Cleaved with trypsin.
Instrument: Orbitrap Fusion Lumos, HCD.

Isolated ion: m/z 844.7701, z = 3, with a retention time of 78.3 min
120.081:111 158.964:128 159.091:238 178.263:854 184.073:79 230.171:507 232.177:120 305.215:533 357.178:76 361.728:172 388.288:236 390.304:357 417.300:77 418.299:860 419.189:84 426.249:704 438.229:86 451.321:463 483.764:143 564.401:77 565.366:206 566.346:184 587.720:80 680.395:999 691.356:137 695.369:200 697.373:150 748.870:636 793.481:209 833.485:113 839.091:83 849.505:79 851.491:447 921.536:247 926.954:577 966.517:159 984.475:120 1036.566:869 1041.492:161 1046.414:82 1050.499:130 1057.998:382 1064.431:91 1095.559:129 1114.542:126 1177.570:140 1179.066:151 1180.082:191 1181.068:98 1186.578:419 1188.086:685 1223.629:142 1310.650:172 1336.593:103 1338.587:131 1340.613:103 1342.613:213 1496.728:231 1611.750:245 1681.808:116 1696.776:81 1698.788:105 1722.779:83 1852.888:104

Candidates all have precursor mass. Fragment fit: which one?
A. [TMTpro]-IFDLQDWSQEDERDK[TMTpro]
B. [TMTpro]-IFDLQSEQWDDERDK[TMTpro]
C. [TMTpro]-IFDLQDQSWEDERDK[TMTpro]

Option: A; peptide: [TMTpro]-IFDLQDWSQEDERDK[TMTpro].

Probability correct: 99%
Identified fragments:
120.081 → immonium F
159.091 → immonium W
305.215 → whole tag
357.178 → internal DLQ
361.728 → y3++
390.304 → a1
418.299 → b1
426.249 → y4++
451.321 → y1
483.764 → y5++
565.366 → b2
566.346 → y2
680.395 → b3
748.870 → y9++
793.481 → b4
833.485 → y4-H2O
839.091 → precursor-NH3+++
851.491 → y4
921.536 → b5
926.954 → y12++
966.517 → y5
984.475 → y13++
1036.566 → b6
1041.492 → b14++
1057.998 → y14++
1095.559 → y6
1223.629 → y7
1310.650 → y8
1496.728 → y9
1611.750 → y10
1681.808 → b11
1722.779 → y11-NH3
1852.888 → y12